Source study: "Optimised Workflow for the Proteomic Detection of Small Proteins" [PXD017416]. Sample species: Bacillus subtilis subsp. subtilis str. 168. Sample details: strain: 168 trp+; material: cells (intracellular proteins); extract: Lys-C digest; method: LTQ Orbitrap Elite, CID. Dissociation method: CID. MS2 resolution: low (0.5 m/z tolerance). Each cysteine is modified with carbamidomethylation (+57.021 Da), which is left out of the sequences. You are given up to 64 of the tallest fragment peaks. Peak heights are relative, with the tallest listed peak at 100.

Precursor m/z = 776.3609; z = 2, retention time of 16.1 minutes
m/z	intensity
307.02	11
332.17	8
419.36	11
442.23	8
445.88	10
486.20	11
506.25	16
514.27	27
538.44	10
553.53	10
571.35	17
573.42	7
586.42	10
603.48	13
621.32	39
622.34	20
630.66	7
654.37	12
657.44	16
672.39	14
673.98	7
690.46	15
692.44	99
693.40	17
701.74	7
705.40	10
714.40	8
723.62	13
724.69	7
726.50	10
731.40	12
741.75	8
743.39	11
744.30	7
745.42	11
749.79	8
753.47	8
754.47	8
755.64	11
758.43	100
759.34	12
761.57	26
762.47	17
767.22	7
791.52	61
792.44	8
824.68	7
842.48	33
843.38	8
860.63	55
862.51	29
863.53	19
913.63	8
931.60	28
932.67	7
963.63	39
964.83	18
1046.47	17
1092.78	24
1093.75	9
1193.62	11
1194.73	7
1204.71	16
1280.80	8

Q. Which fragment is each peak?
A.
419.36  y4
506.25  y5 +S
621.32  y6 +D
692.44  y7 +A
791.52  y8 +V
862.51  y9 +A
963.63  y10 +T
1092.78  y11 +E
1193.62  y12 +T
1280.80  y13 +S
705.40  y14 2+ +E
690.46  b7
761.57  b8 +A
860.63  b9 +V
931.60  b10 +A
1046.47  b11 +D
1204.71  b13 +SA
603.48  y6-H2O
442.23  b5-H2O
571.35  b6-H2O
672.39  b7-H2O
743.39  b8-H2O
842.48  b9-H2O
913.63  b10-H2O
622.34  y6 13C
693.40  y7 13C
744.30  b8-H2O 13C
762.47  b8 13C
792.44  y8 13C
843.38  b9-H2O 13C
863.53  y9 13C
932.67  b10 13C
1093.75  y11 13C
1194.73  y12 13C

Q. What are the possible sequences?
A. AAESTETAVADSASNK (prob. 0.99)

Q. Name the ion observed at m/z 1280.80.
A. The ion at m/z 1280.80 is y13, corresponding to the last 13 residues (STETAVADSASNK), charge 1+.

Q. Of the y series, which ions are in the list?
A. y4, y5, y6, y7, y8, y9, y10, y11, y12, y13 and y14.